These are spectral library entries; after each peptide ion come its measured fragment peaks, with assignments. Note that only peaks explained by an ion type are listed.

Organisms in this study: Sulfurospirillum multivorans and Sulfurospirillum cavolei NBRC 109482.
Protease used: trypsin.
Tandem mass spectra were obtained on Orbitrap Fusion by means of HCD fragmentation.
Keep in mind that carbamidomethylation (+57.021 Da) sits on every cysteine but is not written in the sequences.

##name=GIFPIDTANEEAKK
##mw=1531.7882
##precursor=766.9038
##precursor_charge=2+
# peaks
120.081: 0.80 "Imm-F"
129.102: 0.32 "y_1-H2O"
130.086: 0.08 "y_1-NH3"
143.118: 0.32 "a_2"
147.113: 0.18 "y_1"
171.113: 0.30 "b_2"
183.149: 0.34 "internal PI-CO"
211.144: 0.14 "internal PI"
217.133: 0.06 "internal FP-CO"
245.128: 0.07 "internal FP"
275.208: 0.06 "y_2"
318.181: 0.09 "b_3"
326.171: 0.17 "internal PID"
346.245: 0.06 "y_3"
559.789: 0.06 "y_10²⁺"
599.310: 0.08 "y_11-H2O²⁺"
608.315: 1.00 "y_11²⁺"
681.849: 0.46 "y_12²⁺"
718.375: 0.10 "y_6"
789.411: 0.10 "y_7"
890.459: 0.24 "y_8"
1005.486: 0.59 "y_9"
1118.569: 0.24 "y_10"
1215.622: 0.74 "y_11"
Posterior probability: 0.99

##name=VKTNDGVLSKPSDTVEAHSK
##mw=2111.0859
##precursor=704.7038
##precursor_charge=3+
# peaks
110.071: 0.07 "Imm-H"
129.102: 1.00 "y_1-H2O"
147.113: 0.05 "y_1"
216.134: 0.16 "y_2-H2O"
228.171: 0.19 "b_2"
234.145: 0.09 "y_2"
329.218: 0.07 "b_3"
371.204: 0.08 "y_3"
442.241: 0.07 "y_4"
445.193: 0.03 "internal DTVE"
459.220: 0.04 "internal KTND"
526.754: 0.04 "y_10-H2O²⁺"
535.760: 0.26 "y_10²⁺"
558.289: 0.06 "b_5"
571.283: 0.06 "y_5"
599.808: 0.05 "y_11²⁺"
670.354: 0.03 "y_6"
671.681: 0.15 "y_19³⁺"
698.700: 0.12 "precursor-H2O³⁺"
714.379: 0.08 "b_7"
771.401: 0.08 "y_7"
777.910: 0.11 "y_15²⁺"
827.463: 0.06 "b_8"
835.424: 0.05 "y_16²⁺"
886.428: 0.06 "y_8"
892.446: 0.08 "y_17²⁺"
914.495: 0.06 "b_9"
933.964: 0.10 "y_18-H2O²⁺"
942.969: 0.47 "y_18²⁺"
973.460: 0.08 "y_9"
1042.590: 0.06 "b_10"
1052.502: 0.06 "y_10-H2O"
1070.512: 0.50 "y_10"
1198.606: 0.03 "y_11"
1285.640: 0.05 "y_12"
1398.724: 0.03 "y_13"
Posterior probability: 0.99

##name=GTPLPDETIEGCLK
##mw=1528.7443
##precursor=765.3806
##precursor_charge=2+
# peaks
129.102: 0.02 "y_1-H2O"
131.082: 0.02 "a_2"
147.113: 0.02 "y_1"
159.077: 0.03 "b_2"
183.149: 0.38 "internal PL-CO"
185.092: 0.01 "internal PD-CO"
211.144: 0.19 "internal PL"
213.087: 0.04 "internal PD"
238.119: 0.25 "b_3-H2O"
256.129: 0.12 "b_3"
260.197: 0.01 "y_2"
341.218: 0.09 "a_4"
342.130: 0.05 "internal PDE"
351.203: 0.02 "b_4-H2O"
369.213: 0.06 "b_4"
420.228: 0.02 "y_3"
443.178: 0.03 "internal PDET"
477.250: 0.11 "y_4"
556.262: 0.02 "internal PDETI"
572.272: 0.03 "y_10-H2O²⁺"
581.277: 0.43 "y_10²⁺"
606.293: 0.10 "y_5"
637.820: 0.04 "y_11²⁺"
685.305: 0.02 "internal PDETIE"
686.346: 0.07 "y_12²⁺"
719.377: 0.06 "y_6"
756.375: 0.03 "precursor-H2O²⁺"
820.425: 0.08 "y_7"
931.457: 0.01 "y_8-H2O"
949.467: 0.09 "y_8"
1064.495: 0.09 "y_9"
1143.537: 0.02 "y_10-H2O"
1161.547: 1.00 "y_10"
1274.632: 0.04 "y_11"
1371.684: 0.04 "y_12"
Posterior probability: 0.99

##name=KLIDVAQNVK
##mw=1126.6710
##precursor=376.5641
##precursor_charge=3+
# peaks
129.102: 0.85 "y_1-H2O"
130.086: 0.27 "y_1-NH3"
147.113: 0.54 "y_1"
186.124: 0.23 "internal NV-CO"
200.103: 0.32 "internal AQ"
201.124: 0.15 "internal ID-CO"
214.119: 0.07 "internal NV"
214.192: 0.11 "a_2"
224.176: 0.11 "b_2-H2O"
225.160: 0.08 "b_2-NH3"
229.119: 0.11 "internal ID"
242.187: 0.14 "b_2"
243.109: 0.21 "internal QN"
246.181: 0.25 "y_2"
314.146: 0.31 "internal AQN"
337.260: 0.17 "b_3-H2O"
342.178: 0.15 "internal QNV"
342.203: 0.11 "internal LID"
343.198: 0.15 "y_3-NH3"
355.271: 0.33 "b_3"
360.225: 0.37 "y_3"
413.215: 0.09 "internal VAQN"
442.303: 0.08 "a_4"
452.288: 0.13 "b_4-H2O"
453.272: 0.13 "b_4-NH3"
470.274: 0.36 "y_4-H2O"
470.298: 1.00 "b_4"
471.257: 0.77 "y_4-NH3"
488.284: 0.39 "y_4"
541.372: 0.18 "a_5"
542.294: 0.11 "y_5-NH3"
559.321: 0.70 "y_5"
569.367: 0.50 "b_5"
Posterior probability: 0.99